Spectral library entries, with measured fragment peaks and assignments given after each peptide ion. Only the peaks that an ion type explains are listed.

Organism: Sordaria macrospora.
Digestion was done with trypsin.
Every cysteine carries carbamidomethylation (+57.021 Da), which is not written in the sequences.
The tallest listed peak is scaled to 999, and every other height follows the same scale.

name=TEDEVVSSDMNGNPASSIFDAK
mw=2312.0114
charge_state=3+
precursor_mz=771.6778
169.097[78] (int. PA)
201.123[80] (y2-NH3)
203.102[90] (a2)
218.150[118] (y2)
231.097[129] (b2)
245.077[114] (int. ED)
290.098[46] (int. SSD)
333.175[53] (y3)
344.145[121] (int. DEV)
346.124[87] (b3)
457.156[71] (b4-H2O)
475.165[125] (b4)
480.244[138] (y4)
546.237[57] (a5)
556.228[80] (b5-H2O)
574.240[117] (b5)
593.327[43] (y5)
655.290[57] (b6-H2O)
673.301[52] (b6)
680.358[86] (y6)
767.392[231] (y7)
838.429[87] (y8)
935.483[999] (y9)
962.389[30] (b9)
1049.510[31] (y10)
1106.543[76] (y11)
1220.578[33] (y12)
$$$$
Probability: 99%